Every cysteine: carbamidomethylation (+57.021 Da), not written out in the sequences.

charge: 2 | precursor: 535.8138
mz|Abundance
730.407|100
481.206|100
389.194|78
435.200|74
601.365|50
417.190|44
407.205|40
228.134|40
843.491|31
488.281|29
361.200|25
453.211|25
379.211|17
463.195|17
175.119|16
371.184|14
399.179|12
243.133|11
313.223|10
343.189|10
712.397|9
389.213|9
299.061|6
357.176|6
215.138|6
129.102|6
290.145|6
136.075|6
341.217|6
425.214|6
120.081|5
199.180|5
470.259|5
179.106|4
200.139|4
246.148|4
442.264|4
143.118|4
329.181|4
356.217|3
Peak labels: 175.119 y1 +R; 290.145 y2 +D; 389.213 y3 +V; 488.281 y4 +V; 601.365 y5 +L; 730.407 y6 +E; 843.491 y7 +I; 228.134 b3 +GGL; 341.217 b4 +I; 470.259 b5 +E; 712.397 y6-H2O; 200.139 a3; 313.223 a4; 442.264 a5; 356.217 LIE internal
Best candidate: GGLIELVVDR
Match confidence: 99%
Modifications: none | Elemental formula: C47H83N13O15 | Intensity explained: 38% | Bond coverage: 7 of 9 | Protein match: Metalloaminopeptidase (LAP41, A0A1D8PJE0) | Residues: 348-357 | Protein's organism: Candida albicans | Order taken from the database: G1-L3

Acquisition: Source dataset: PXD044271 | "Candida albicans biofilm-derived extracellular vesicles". Taxonomy: Candida albicans. Sample conditions: strain: SC5314; material: biofilm-derived extracellular vesicles; medium: RPMI 1640 with HEPES; time: 48 h biofilm growth. enzyme=trypsin. The instrument was Q Exactive HF.